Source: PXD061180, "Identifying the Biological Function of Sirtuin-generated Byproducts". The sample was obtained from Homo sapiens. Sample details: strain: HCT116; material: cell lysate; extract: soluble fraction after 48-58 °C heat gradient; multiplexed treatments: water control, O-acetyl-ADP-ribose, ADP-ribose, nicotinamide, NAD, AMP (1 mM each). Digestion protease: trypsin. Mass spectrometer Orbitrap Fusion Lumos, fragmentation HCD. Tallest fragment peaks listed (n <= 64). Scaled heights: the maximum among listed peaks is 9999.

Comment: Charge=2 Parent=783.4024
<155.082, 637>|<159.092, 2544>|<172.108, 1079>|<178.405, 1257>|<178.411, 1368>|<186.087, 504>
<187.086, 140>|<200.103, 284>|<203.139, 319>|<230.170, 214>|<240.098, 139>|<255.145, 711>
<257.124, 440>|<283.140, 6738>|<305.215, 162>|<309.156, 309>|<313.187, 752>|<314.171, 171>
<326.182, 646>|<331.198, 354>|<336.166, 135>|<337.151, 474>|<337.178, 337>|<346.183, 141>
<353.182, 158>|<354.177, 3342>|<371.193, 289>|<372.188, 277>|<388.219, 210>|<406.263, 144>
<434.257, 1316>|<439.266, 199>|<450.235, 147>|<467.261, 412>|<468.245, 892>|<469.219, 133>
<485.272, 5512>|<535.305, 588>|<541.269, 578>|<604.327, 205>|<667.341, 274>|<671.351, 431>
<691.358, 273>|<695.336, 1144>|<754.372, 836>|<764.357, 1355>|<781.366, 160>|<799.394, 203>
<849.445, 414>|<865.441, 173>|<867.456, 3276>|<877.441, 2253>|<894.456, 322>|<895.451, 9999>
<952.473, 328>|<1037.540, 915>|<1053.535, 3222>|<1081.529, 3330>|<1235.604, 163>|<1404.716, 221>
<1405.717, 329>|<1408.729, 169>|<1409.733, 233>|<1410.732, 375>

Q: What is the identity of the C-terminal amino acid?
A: L/I, that is, leucine or isoleucine.

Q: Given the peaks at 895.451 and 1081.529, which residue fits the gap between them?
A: The peaks are 186.078 apart, matching tryptophan (W) with residue mass 186.079.

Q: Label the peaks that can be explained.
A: y2 203.139, y3 331.198, y4 388.219, y5 485.272, y6 671.351, b1 434.257, b2 535.305, b3 695.336, b5 895.451, b6 1081.529, b8 1235.604, y3-H2O 313.187, y3-NH3 314.171, y4-NH3 371.193, y5-NH3 468.245, b4-H2O 764.357, b5-H2O 877.441, a1 406.263, a3 667.341, a5 867.456, a6 1053.535, internal PG 155.082, internal QA-CO 172.108, internal GQ 186.087, internal QA 200.103, internal GQA 257.124, internal PGQ 283.140, internal PGQA 354.177, internal WPGQ 469.219, imm. W 159.092, tag ion 305.215

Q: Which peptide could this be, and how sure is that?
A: [+304.2071]-ETC[+57.0215]SLWPGQAL (almost certain, 99%)

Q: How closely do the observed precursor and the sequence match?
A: Against the calculated m/z of 783.4013, the error is +1.4 ppm.